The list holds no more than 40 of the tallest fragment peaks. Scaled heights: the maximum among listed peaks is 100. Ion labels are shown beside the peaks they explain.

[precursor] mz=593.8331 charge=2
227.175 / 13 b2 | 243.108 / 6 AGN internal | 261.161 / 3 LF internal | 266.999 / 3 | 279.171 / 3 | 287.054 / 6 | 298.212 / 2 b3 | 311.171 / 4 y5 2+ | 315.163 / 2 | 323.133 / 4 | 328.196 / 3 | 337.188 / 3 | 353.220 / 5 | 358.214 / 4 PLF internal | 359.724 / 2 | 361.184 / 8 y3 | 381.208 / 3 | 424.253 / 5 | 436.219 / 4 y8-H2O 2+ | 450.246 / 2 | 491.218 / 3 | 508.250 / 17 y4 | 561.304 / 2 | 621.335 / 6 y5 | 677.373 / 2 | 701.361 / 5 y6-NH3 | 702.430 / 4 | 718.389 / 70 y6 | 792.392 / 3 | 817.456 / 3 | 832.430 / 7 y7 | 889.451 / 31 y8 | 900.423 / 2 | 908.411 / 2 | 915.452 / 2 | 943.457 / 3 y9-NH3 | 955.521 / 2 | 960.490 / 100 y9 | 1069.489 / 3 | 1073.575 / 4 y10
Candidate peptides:
1. LIAGNPLFADR | 0.99
Mods: none
Precursor mass error: +0.9 ppm
Intensity explained: 80%
Cleavages seen: 8 of 10
Observed mass: 1185.652 Da
Residues the ladder does not order: A9-R11

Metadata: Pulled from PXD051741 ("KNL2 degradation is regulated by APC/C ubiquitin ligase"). Sample from Arabidopsis thaliana. The sample: extract: IgG bead affinity purification, in-gel tryptic digest. Enzymatic digestion was performed using trypsin. Acquisition instrument: maXis.